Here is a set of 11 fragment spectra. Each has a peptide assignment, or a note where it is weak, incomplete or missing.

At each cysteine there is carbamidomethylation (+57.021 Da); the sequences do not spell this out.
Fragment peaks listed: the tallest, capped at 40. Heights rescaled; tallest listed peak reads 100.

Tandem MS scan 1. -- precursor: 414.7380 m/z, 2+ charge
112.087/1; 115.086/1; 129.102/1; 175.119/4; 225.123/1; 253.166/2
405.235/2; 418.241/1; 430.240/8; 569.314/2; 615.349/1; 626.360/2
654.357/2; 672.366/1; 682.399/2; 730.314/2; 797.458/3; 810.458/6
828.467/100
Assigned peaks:
175.119 y1 +R
430.240 y4 +PSA
654.357 b6
569.314 y5-NH3
682.399 y6-NH3
225.123 b2-H2O
626.360 a6
828.467 parent
112.087 Imm-R-NH3
First choice: [Acetyl]-SLRPSAR
Confidence in the match: tentative, 60%

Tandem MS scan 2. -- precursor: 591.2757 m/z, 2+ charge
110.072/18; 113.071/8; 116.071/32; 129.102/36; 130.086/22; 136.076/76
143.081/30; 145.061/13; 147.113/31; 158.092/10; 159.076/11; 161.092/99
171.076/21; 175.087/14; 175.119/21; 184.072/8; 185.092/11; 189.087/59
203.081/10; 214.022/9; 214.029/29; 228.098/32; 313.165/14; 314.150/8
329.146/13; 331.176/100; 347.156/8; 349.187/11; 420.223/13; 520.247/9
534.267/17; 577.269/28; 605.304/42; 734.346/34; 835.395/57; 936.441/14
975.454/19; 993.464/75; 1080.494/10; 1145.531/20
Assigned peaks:
147.113 y1 +K
734.346 y7
835.395 y8 +T
936.441 y9 +T
1080.494 y11 +GS
159.076 b2 +TG
347.156 b4 +ST
129.102 y1-H2O
130.086 y1-NH3
228.098 b3-H2O
329.146 b4-H2O
First choice: TGSTTDGFGNPK
Confidence in the match: fairly confident, 95%
Mods: none; Chemical formula: C49H76N14O20; Source protein: Uncharacterized protein LOC142164027 (LOC142164027, A0AC58RX26)

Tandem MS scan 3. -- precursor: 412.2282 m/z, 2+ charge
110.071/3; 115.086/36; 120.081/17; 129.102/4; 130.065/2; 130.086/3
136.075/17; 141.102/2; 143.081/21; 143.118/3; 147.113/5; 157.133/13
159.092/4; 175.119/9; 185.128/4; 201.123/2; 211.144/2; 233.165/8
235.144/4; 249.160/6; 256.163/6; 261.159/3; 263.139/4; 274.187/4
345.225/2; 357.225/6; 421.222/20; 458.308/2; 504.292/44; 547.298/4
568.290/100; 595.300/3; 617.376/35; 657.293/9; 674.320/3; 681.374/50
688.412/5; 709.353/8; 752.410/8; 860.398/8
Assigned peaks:
175.119 y1 +R
681.374 y5
752.410 y6 +A
143.081 b2 +AA
617.376 y5-CH4SO
688.412 y6-CH4SO
115.086 a2
120.081 Imm-F
First choice: AAM[Oxidation]FVLR
Confidence in the match: doubtful, 25%

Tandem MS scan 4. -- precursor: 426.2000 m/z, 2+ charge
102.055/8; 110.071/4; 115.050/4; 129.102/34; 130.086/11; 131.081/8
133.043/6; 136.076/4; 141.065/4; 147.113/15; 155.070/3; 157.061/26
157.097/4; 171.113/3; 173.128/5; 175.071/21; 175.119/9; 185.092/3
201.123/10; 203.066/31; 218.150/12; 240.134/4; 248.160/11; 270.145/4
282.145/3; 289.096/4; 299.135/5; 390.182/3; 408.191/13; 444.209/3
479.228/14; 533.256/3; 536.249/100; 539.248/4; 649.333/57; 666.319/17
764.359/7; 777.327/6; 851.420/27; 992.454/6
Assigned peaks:
147.113 y1 +K
248.160 y2 +T
408.191 y3 +C
479.228 y4 +A
536.249 y5 +G
649.333 y6 +L
764.359 y7 +D
203.066 b2 +SD
444.209 b5 +LGA
129.102 y1-H2O
130.086 y1-NH3
390.182 y3-H2O
175.071 a2
171.113 int LG
289.096 int GAC
133.043 Imm-C(cam)
First choice: SDLGACTK
Confidence in the match: confident, 98%
Mods: only the fixed ones; Chemical formula: C33H58N10O14S

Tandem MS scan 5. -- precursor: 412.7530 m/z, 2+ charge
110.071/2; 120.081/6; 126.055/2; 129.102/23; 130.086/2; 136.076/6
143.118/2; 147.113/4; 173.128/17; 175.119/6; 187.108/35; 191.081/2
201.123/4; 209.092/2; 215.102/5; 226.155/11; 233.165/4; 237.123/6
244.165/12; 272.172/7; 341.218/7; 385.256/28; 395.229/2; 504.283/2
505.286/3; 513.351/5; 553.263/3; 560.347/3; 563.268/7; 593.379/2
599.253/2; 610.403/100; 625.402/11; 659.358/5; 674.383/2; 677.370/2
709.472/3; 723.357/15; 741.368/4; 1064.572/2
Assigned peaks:
175.119 y1 +R
385.256 y3 +PI
513.351 y4 +K
610.403 y5 +P
709.472 y6 +V
215.102 b2 +DV
593.379 y5-NH3
187.108 a2
226.155 int PK
First choice: DVPKPIR
Confidence in the match: fairly confident, 85%
Mods: none; Chemical formula: C37H65N11O10

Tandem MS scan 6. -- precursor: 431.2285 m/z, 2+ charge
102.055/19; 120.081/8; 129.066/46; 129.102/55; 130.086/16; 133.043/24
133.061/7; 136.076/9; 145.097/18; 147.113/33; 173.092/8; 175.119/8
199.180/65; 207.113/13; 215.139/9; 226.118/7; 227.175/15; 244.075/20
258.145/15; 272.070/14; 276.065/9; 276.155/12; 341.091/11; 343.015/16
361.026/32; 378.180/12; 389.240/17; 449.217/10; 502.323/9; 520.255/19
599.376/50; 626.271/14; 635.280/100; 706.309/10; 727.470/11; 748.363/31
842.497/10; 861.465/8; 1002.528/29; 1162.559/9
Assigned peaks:
147.113 y1 +K
378.180 y3 +CA
449.217 y4 +A
520.255 y5 +A
635.280 y6 +D
748.363 y7 +L
227.175 b2 +LL
129.102 y1-H2O
130.086 y1-NH3
199.180 a2
133.043 Imm-C(cam)
First choice: LLDAACAK
Confidence in the match: fairly confident, 95%
Mods: only the fixed ones; Chemical formula: C36H64N10O12S

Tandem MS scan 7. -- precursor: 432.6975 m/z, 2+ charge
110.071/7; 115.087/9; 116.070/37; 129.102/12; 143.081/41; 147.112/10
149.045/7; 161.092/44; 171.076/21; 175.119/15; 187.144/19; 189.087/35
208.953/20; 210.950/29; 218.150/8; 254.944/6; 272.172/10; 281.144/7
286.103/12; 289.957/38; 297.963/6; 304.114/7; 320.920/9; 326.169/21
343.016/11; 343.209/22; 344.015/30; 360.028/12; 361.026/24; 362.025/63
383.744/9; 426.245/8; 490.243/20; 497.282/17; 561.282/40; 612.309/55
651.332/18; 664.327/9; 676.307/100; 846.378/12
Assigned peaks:
175.119 y1 +R
272.172 y2 +P
343.209 y3 +A
490.243 y4 +M[Oxidation]
561.282 y5 +A
281.144 y5 2+
676.307 y6 +D
189.087 b2 +ST
304.114 b3 +D
426.245 y4-CH4SO
497.282 y5-CH4SO
612.309 y6-CH4SO
171.076 b2-H2O
286.103 b3-H2O
161.092 a2
First choice: STDAM[Oxidation]APR
Confidence in the match: fairly confident, 95%
Mods: oxidation on M5; Chemical formula: C33H57N11O14S

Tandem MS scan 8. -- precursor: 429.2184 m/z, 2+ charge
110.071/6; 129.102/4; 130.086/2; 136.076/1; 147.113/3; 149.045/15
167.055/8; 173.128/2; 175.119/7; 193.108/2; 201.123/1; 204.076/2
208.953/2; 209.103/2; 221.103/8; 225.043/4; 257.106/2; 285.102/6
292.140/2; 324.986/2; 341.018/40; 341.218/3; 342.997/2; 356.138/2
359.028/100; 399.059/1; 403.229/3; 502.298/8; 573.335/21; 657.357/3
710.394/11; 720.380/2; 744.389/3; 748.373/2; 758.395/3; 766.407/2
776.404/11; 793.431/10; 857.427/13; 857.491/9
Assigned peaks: none made
First choice: no reliable match

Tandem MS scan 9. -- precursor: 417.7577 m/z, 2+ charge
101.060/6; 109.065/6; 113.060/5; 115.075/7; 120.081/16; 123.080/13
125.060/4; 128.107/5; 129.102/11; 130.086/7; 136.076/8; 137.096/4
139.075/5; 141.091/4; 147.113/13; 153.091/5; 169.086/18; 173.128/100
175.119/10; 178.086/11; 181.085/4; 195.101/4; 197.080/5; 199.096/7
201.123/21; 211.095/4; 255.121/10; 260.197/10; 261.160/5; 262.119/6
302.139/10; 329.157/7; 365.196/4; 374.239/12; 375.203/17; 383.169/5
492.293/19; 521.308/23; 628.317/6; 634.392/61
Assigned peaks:
147.113 y1 +K
260.197 y2 +L
374.239 y3 +N
521.308 y4 +F
261.160 y4 2+
634.392 y5 +L
201.123 b2 +SL
129.102 y1-H2O
130.086 y1-NH3
173.128 a2
262.119 int FN
375.203 int LFN
120.081 Imm-F
First choice: SLLFNLK
Confidence in the match: doubtful, 25%
Lower-ranked matches: SILFNIK (doubtful, 25%); SIIFNIK (doubtful, 25%)

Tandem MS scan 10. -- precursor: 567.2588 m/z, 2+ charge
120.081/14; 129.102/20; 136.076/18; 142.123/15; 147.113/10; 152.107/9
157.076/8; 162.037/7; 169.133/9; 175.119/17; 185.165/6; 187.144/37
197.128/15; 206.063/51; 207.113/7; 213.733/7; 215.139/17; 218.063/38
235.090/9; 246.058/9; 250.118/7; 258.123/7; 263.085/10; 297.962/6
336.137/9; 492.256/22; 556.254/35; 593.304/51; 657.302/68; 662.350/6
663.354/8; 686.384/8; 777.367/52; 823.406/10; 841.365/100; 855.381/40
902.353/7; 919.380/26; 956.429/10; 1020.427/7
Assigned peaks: none made
First choice: no confident match

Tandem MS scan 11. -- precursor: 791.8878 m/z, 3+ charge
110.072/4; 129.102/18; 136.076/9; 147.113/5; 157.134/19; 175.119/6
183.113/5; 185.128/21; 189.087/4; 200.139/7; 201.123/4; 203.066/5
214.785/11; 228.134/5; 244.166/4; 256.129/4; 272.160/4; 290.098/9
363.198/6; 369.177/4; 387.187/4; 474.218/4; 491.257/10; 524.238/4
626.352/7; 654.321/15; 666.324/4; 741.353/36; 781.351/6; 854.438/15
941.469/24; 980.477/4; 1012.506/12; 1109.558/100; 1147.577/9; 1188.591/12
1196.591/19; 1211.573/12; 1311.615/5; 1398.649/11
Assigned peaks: none made
First choice: unassigned

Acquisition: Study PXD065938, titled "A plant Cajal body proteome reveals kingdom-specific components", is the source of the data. organism=Nicotiana benthamiana. The peptides result from digestion with trypsin. Where isotope peaks gave a fragment's charge, it was converted to its singly charged m/z.